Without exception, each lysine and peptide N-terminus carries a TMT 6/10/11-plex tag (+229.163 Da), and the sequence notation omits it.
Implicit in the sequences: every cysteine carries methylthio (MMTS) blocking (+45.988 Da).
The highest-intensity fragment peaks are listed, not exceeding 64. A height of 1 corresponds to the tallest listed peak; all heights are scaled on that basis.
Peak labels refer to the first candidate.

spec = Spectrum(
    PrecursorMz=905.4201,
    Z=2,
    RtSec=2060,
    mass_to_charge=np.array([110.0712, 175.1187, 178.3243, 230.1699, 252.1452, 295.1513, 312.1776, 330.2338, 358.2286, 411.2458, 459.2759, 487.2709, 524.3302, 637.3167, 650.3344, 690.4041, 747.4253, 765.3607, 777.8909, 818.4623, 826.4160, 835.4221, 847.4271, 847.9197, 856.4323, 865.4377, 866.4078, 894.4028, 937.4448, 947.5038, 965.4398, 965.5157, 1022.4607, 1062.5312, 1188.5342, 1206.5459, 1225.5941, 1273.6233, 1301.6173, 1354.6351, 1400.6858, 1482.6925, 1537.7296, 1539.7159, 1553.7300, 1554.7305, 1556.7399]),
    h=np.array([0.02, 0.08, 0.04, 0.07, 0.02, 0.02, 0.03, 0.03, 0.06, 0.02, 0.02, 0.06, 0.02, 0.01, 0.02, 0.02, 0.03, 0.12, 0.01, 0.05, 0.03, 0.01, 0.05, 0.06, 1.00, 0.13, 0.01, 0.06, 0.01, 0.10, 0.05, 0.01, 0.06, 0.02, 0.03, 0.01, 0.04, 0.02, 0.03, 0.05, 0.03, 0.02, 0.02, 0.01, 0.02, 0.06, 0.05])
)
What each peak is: y(1) 175.1187, y(2) 312.1776, y(3) 411.2458, y(4) 524.3302, b(1) 358.2286, b(2) 487.2709, b(3) 650.3344, b(4) 765.3607, b(5) 894.4028, b(6) 965.4398, b(7) 1022.4607, y(2)-17 295.1513, y(6)-98 690.4041, y(7)-98 747.4253, y(8)-98 818.4623, y(9)-98 947.5038, y(10)-98 1062.5312, y(11)-98 1225.5941, y(12)-98 1354.6351, b(9)-98 1188.5342, b(10)-98 1301.6173, b(11)-98 1400.6858, a(1) 330.2338, a(2) 459.2759, a(5) 866.4078, a(6) 937.4448, precursor-98^2+ 856.4323, immonium H 110.0712, intact tag 230.1699
Interpretation: QEYDEAGPS(+79.97)IVHR [very strong]
Calculated mass: 1808.8297 Da
Matched intensity: 79%
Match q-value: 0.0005

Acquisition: Biological source: Mus musculus. Experimental condition: strain: C57BL/6J; material: quadriceps muscle; extract: TiO2 phosphopeptide enrichment (acetyl-lysine flow-through); sex: female; mixed groups: young, aged, aged + Corylin, pooled reference. Protein digestion was performed with trypsin. Which instrument? Orbitrap Fusion Lumos.